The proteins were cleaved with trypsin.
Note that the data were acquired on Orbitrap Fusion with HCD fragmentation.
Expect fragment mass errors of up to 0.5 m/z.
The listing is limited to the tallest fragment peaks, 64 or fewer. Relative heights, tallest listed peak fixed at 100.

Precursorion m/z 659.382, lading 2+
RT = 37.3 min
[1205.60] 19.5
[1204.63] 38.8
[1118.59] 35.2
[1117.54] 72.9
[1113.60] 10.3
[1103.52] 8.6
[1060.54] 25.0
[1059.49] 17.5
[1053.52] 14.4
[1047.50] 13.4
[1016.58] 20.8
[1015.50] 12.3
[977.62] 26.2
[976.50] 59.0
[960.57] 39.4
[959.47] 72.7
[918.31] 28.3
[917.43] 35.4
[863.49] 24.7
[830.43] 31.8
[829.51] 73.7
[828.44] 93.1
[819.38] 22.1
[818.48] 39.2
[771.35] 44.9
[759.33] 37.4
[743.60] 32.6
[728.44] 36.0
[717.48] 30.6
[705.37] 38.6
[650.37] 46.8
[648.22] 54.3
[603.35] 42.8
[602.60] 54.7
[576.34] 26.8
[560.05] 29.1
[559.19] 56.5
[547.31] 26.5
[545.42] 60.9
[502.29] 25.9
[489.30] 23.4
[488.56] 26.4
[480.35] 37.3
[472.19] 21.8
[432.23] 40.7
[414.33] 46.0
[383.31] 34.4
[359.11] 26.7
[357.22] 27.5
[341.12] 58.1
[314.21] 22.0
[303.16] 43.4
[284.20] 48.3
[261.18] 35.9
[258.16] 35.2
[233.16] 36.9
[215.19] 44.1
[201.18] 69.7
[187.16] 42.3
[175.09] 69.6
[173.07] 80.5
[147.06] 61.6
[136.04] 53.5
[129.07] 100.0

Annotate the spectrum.
175.09  y1+ +R
303.16  y2+ +K
432.23  y3+ +E
545.42  y4+ +L
771.35  y6+ +IL
828.44  y7+ +G
959.47  y8+ +M
480.35  y8++
1060.54  y9+ +T
1117.54  y10+ +G
559.19  y10++
1204.63  y11+ +S
201.18  b2+ +IS
258.16  b3+ +G
359.11  b4+ +T
547.31  b6+ +MG
1015.50  b10+
341.12  b4-H2O+
472.19  b5-H2O+
173.07  a2+
650.37  precursor-H2O++
960.57  y8+ 13C
1118.59  y10+ 13C
1205.60  y11+ 13C

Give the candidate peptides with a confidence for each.
1. ISGTMGILLEKR	0.99

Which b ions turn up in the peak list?
b2, b3, b4, b6 and b10.